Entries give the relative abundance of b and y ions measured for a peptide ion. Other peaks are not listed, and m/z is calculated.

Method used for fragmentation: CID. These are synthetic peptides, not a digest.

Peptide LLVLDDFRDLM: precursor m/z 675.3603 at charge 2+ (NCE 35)
227.18 244 b(2)+
263.14 67 y(2)+
326.24 400 b(3)+
341.17 22 y(5)++
378.17 44 y(3)+
439.33 155 b(4)+
456.20 22 y(7)++
486.78 67 b(8)++
512.74 67 y(8)++
534.27 178 y(4)+
544.29 777 b(9)++
554.35 377 b(5)+
562.28 666 y(9)++
600.83 999 b(10)++
618.82 777 y(10)++
681.34 155 y(5)+
796.37 266 y(6)+
816.45 89 b(7)+
911.39 799 y(7)+
972.55 155 b(8)+
1024.48 799 y(8)+
1087.58 377 b(9)+
1123.55 688 y(9)+
1200.66 311 b(10)+
1236.63 178 y(10)+

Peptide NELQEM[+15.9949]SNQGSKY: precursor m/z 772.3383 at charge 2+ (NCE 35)
244.09 60 b(2)+
310.18 80 y(2)+
357.18 140 b(3)+
397.21 30 y(3)+
454.23 140 y(4)+
465.70 30 y(8)++
485.24 70 b(4)+
582.29 70 y(5)+
594.25 40 y(10)++
614.28 110 b(5)+
650.80 260 y(11)++
681.80 999 b(12)++
696.33 90 y(6)+
715.32 100 y(12)++
761.31 40 b(6)+
783.36 160 y(7)+
848.35 50 b(7)+
930.40 180 y(8)+
962.39 60 b(8)+
1059.44 310 y(9)+
1090.45 140 b(9)+
1147.47 60 b(10)+
1187.50 230 y(10)+
1234.50 150 b(11)+
1300.58 130 y(11)+

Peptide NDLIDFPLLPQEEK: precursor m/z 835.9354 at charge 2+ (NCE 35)
343.16 210 b(3)+
428.74 10 y(7)++
456.25 100 b(4)+
571.27 80 b(5)+
630.31 869 y(5)+
718.34 310 b(6)+
721.40 50 y(12)++
743.39 140 y(6)+
815.39 20 b(7)+
856.48 30 y(7)+
928.48 80 b(8)+
953.53 999 y(8)+
1041.56 519 b(9)+
1100.60 290 y(9)+
1215.63 589 y(10)+
1266.67 20 b(11)+
1328.71 160 y(11)+
1395.72 20 b(12)+
1524.76 20 b(13)+

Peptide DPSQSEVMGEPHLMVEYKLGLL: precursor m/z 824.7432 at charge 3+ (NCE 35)
300.12 40 b(3)+
415.29 30 y(4)+
428.18 70 b(4)+
515.21 60 b(5)+
533.30 20 y(9)++
543.39 40 y(5)+
589.85 20 y(10)++
644.25 120 b(6)+
647.77 90 b(12)++
658.38 50 y(11)++
704.31 110 b(13)++
706.90 919 y(12)++
743.32 230 b(7)+
769.83 70 b(14)++
771.42 140 y(13)++
799.93 619 y(14)++
835.49 70 y(7)+
865.45 509 y(15)++
874.36 170 b(8)+
883.89 50 b(16)++
914.99 440 y(16)++
931.38 80 b(9)+
934.56 120 y(8)+
965.42 100 b(17)++
979.51 300 y(17)++
1023.03 999 y(18)++
1029.47 50 b(18)++
1060.43 210 b(10)+
1065.60 170 y(9)+
1086.01 40 b(19)++
1087.06 210 y(19)++
1114.52 70 b(20)++
1130.57 190 y(20)++
1157.48 10 b(11)+
1171.06 30 b(21)++
1178.69 70 y(10)+
1179.10 40 y(21)++
1412.80 40 y(12)+

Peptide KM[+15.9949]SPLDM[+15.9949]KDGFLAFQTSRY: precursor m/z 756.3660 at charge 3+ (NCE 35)
276.14 59 b(2)+
338.18 88 y(2)+
363.17 59 b(3)+
401.20 59 y(6)++
425.21 147 y(3)+
460.22 59 b(4)+
482.24 59 b(8)++
526.26 353 y(4)+
539.75 235 b(9)++
566.79 59 y(9)++
568.26 59 b(10)++
573.31 118 b(5)+
595.30 59 y(10)++
641.79 118 b(11)++
652.82 206 y(11)++
654.32 470 y(5)+
688.33 558 b(6)+
698.34 411 b(12)++
716.86 118 y(12)++
733.85 323 b(13)++
790.38 852 y(13)++
801.39 940 y(6)+
807.39 235 b(14)++
835.37 118 b(7)+
847.90 59 y(14)++
871.42 206 b(15)++
872.43 999 y(7)+
904.44 88 y(15)++
921.94 118 b(16)++
952.96 382 y(16)++
963.46 88 b(8)+
965.46 88 b(17)++
985.51 470 y(8)+
996.48 617 y(17)++
1043.51 118 b(18)++
1070.00 852 y(18)++
1078.49 29 b(9)+
1132.58 88 y(9)+
1189.60 206 y(10)+
1304.63 118 y(11)+

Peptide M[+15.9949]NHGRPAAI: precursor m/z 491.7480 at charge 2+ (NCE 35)
203.14 20 y(2)+
262.09 110 b(2)+
306.64 20 b(5)++
355.16 10 b(6)++
361.21 999 y(7)++
371.23 220 y(4)+
390.68 280 b(7)++
399.14 190 b(3)+
418.23 80 y(8)++
426.20 899 b(8)++
456.17 30 b(4)+
527.33 50 y(5)+
584.35 649 y(6)+
612.27 290 b(5)+
721.41 490 y(7)+
780.36 30 b(7)+
835.45 40 y(8)+
851.39 30 b(8)+